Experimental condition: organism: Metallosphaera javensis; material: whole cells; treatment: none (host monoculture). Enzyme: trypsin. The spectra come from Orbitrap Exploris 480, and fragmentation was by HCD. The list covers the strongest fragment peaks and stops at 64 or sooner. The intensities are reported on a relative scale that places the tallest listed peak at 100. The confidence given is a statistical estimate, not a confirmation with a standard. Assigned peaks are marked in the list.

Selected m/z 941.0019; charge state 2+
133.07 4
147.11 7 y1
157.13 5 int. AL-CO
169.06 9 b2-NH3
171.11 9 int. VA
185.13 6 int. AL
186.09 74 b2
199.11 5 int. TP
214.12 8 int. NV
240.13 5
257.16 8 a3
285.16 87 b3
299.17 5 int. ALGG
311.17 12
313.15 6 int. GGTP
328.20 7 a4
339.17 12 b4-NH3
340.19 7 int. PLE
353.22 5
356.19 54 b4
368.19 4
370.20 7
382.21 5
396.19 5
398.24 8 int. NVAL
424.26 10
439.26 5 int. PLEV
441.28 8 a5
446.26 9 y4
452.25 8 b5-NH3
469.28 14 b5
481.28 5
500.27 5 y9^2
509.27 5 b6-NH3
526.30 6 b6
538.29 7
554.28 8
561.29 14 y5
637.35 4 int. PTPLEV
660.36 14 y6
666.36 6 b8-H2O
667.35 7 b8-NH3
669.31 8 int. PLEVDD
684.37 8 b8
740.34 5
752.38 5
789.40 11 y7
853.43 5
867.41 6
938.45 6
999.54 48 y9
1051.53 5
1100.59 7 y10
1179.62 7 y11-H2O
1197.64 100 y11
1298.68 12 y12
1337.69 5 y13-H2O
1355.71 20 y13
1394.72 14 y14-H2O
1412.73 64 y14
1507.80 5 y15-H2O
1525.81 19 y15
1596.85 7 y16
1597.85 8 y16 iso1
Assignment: ANVALGGTPTPLEVDDALK, probability 98%
Modified residues: none
Theoretical neutral mass: 1879.9891 Da
Bonds covered: 14 of 18
Residues whose order the peaks leave open: A1-N2, P11-L12, D16-L18